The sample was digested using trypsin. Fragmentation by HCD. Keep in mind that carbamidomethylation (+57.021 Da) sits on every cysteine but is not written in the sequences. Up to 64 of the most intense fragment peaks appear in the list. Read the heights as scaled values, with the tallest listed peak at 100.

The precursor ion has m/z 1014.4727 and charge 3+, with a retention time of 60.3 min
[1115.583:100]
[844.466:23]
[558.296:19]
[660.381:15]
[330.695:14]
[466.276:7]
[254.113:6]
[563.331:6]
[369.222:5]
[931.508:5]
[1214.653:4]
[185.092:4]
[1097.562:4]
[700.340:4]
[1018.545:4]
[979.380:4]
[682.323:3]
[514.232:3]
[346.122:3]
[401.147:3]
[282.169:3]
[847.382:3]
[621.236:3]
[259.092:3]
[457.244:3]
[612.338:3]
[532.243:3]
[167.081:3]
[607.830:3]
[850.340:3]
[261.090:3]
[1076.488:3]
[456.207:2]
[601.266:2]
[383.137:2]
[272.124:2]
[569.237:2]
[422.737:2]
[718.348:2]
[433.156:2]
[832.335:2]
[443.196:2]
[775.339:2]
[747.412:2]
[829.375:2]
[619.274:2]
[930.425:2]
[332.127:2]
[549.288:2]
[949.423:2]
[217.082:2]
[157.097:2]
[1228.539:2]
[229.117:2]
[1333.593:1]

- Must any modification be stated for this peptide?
  The answer is no.

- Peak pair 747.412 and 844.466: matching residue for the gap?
  It works out to 97.054, which fits proline (P) (residue mass 97.053).

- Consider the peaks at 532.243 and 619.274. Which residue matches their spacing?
  Spacing 87.031 -> serine (S), residue mass 87.032.

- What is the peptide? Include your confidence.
  EMASLSVETQSTSSEEMVPSSPSPPPPPR
Confidence: 99%

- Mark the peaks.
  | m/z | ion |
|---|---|
| 369.222 | y3 |
| 466.276 | y4 |
| 563.331 | y5 |
| 282.169 | y5(2+) |
| 660.381 | y6 |
| 330.695 | y6(2+) |
| 747.412 | y7 |
| 844.466 | y8 |
| 422.737 | y8(2+) |
| 931.508 | y9 |
| 1115.583 | y11 |
| 558.296 | y11(2+) |
| 1214.653 | y12 |
| 607.830 | y12(2+) |
| 261.090 | b2 |
| 332.127 | b3 |
| 532.243 | b5 |
| 619.274 | b6 |
| 718.348 | b7 |
| 847.382 | b8 |
| 1076.488 | b10 |
| 457.244 | y9-18(2+) |
| 1097.562 | y11-18 |
| 549.288 | y11-18(2+) |
| 401.147 | b4-18 |
| 514.232 | b5-18 |
| 601.266 | b6-18 |
| 700.340 | b7-18 |
| 829.375 | b8-18 |
| 930.425 | b9-18 |
| 1333.593 | b13-18 |
| 157.097 | PS-28 internal |
| 167.081 | PS-18 internal |
| 185.092 | PS internal |
| 217.082 | SE internal |
| 229.117 | VE internal |
| 254.113 | PSS-18 internal |
| 259.092 | EE internal |
| 272.124 | PSS internal |
| 346.122 | SEE internal |
| 433.156 | SSEE internal |
| 456.207 | PSSPS internal |

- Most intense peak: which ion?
  The peak at m/z 1115.583 comes from y11, that is, the last 11 residues (PSSPSPPPPPR), charge 1+.